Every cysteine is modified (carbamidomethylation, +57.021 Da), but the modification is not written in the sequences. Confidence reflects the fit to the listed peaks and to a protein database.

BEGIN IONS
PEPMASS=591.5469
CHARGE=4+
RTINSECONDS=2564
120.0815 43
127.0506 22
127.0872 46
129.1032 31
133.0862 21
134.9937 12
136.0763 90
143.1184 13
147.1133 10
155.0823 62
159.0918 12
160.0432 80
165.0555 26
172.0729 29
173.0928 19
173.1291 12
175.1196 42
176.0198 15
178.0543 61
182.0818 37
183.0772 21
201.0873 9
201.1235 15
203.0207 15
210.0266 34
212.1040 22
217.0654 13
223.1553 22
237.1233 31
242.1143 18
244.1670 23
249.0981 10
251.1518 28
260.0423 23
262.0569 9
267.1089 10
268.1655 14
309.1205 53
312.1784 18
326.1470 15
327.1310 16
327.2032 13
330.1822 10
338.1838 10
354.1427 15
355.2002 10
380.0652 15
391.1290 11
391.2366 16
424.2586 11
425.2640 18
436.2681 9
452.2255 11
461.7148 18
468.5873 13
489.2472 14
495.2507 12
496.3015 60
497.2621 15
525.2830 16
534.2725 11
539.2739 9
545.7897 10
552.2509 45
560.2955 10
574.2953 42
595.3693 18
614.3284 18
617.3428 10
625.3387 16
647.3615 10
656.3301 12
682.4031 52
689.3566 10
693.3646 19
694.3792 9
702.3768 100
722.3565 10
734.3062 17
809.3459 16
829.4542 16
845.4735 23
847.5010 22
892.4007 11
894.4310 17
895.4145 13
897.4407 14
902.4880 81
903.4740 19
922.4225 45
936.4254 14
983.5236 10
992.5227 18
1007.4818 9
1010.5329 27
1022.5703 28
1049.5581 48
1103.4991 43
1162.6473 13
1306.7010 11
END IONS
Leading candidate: GPLEHLYSLHIPNCDKHGLY
Estimated confidence: 99%
Modifications: only the fixed ones
Formula: C107H159N29O30S
Error: +2.4 ppm
Backbone bonds with an ion: 13 of 19
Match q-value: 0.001
Protein's organism: Homo sapiens
Precursor neutral mass: 2362.158 Da
Stretches of unproven order: G1-P2, Y7-S8, P12-N13, C14-D15, H17-L19
Interpreted peaks: [(127.09, "a2"), (136.08, "Y immonium"), (155.08, "b2"), (182.08, "y1"), (268.17, "b3"), (338.18, "SLH internal"), (436.27, "KHGL internal"), (489.25, "y4"), (534.27, "b5"), (552.25, "y9++"), (574.30, "b10++"), (617.34, "y5"), (647.36, "b6"), (656.33, "y16+++"), (892.40, "y7"), (897.44, "b8"), (992.52, "b9-H2O"), (1010.53, "b9"), (1103.50, "y9")]

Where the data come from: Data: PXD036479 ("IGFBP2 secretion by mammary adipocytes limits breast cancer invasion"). The sample material stems from Homo sapiens. Conditions of this sample: material: conditioned medium; extract: GFP-trap immunoprecipitation after DTBP cross-linking. Proteins were proteolysed with trypsin. The peptide ions were fragmented by HCD; the mass spectrometer was Q Exactive HF.